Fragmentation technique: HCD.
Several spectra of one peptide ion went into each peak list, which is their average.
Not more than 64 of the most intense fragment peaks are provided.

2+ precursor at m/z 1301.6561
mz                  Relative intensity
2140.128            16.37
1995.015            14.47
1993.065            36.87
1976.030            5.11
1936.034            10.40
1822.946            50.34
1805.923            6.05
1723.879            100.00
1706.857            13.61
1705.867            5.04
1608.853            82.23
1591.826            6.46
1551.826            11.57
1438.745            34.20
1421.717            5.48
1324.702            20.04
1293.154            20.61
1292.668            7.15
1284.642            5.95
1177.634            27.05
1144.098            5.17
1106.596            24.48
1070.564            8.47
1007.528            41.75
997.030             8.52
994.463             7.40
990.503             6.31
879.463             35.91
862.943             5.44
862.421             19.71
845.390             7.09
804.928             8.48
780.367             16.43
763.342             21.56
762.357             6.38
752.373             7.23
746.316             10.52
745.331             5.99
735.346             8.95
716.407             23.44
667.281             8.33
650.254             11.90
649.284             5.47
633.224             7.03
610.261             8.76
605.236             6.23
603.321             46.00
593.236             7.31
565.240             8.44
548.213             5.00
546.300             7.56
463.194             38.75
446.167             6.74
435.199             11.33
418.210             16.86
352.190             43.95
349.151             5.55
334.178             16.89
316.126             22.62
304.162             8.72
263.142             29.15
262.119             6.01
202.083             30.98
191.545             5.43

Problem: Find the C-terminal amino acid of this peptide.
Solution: Residue: arginine (R).

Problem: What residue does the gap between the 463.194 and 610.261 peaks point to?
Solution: That is a gap of 147.067, so it matches phenylalanine (F) (residue mass 147.068).

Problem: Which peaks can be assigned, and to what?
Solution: 304.162 (y2+ +ER); 546.300 (y4+ +KN); 603.321 (y5+ +G); 716.407 (y6+ +L); 1007.528 (y8+ +QY); 1106.596 (y9+ +V); 1177.634 (y10+ +A); 1324.702 (y11+ +F); 1438.745 (y12+ +N); 1551.826 (y13+ +L); 1608.853 (y14+ +G); 804.928 (y14++); 1822.946 (y16+ +VD); 1936.034 (y17+ +L); 1993.065 (y18+ +G); 997.030 (y18++); 2140.128 (y19+ +F); 1070.564 (y19++); 1144.098 (y20++ +F); 202.083 (b2+ +NS); 316.126 (b3+ +N); 463.194 (b4+ +F); 610.261 (b5+ +F); 667.281 (b6+ +G); 780.367 (b7+ +L); 994.463 (b9+ +VD); 990.503 (y8-NH3+); 1421.717 (y12-NH3+); 1591.826 (y14-NH3+); 1805.923 (y16-NH3+); 1976.030 (y18-NH3+); 446.167 (b4-NH3+); 593.236 (b5-NH3+); 650.254 (b6-NH3+); 762.357 (b7-H2O+); 763.342 (b7-NH3+); 435.199 (a4+); 752.373 (a7+); 1293.154 (p-NH3++); 262.119 (int. NF); 334.178 (int. YLG); 349.151 (int. SNF)

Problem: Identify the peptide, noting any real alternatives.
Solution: NSNFFGLVDGLNFAVQYLGKNER
Confidence in the match: almost certain
Also possible: none

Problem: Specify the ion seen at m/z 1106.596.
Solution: m/z: 1106.596 | Ion: y9+ | Description: the last 9 residues (VQYLGKNER), charge 1+

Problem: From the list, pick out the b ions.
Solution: b2, b3, b4, b5, b6, b7 and b9.

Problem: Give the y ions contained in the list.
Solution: y2, y4, y5, y6, y8, y9, y10, y11, y12, y13, y14, y16, y17, y18, y19 and y20.